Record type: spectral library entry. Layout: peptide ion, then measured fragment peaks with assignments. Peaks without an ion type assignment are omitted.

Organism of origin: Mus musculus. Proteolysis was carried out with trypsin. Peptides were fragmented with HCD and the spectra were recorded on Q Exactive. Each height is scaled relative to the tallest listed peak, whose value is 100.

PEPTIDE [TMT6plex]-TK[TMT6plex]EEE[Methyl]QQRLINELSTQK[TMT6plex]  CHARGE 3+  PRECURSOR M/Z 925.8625
230.170 100 tag ion
376.276 24 y1
473.784 6 b4^2
504.335 9 y2
545.311 2 b5^2
605.380 10 y3
609.341 10 b6^2
664.367 2 b7-H2O^2
673.371 19 b7^2
692.414 17 y4
805.499 10 y5
817.519 3 b3
934.538 3 y6
946.563 2 b4
1048.582 12 y7
1161.664 2 y8
1274.740 3 y9
Assignment confidence: 0.85

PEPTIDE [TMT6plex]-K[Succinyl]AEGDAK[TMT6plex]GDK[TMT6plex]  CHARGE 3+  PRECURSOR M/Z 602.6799
102.056 6 Imm-E
230.171 100 tag ion
376.276 65 y1
458.281 16 b1
488.814 75 y5^2
529.319 8 b2
548.324 13 y3
574.840 11 y7^2
596.676 4 precursor-H2O^3
629.859 4 b7^2
630.366 7 a3
658.362 13 b3
665.873 7 y9-H2O^2
674.879 4 y9^2
715.382 4 b4
715.881 16 b9^2
830.410 39 b5
Assignment confidence: 0.90

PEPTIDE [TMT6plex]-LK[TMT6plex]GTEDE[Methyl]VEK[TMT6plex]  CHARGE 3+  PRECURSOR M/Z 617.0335
102.055 2 Imm-E
230.170 100 tag ion
259.092 2 DE[Methyl] internal
315.259 11 a1
343.254 12 b1
350.759 7 b2^2
376.276 34 y1
379.270 4 b3^2
429.794 8 b4^2
487.307 4 y2-H2O
494.316 10 b5^2
505.318 23 y2
542.823 3 b6-H2O^2
551.829 76 b6^2
604.386 11 y3
611.030 3 precursor-H2O^3
611.365 4 precursor-H2O^3 M+1
623.358 17 b7^2
672.892 5 b8^2
700.512 3 b2
729.433 2 y4-H2O
737.413 4 b9^2
747.445 20 y4
753.924 5 y9^2
862.473 7 y5
991.518 3 y6
1092.564 2 y7
1102.650 8 b6
1149.585 4 y8
1245.708 3 b7
1344.776 2 b8
Assignment confidence: 0.90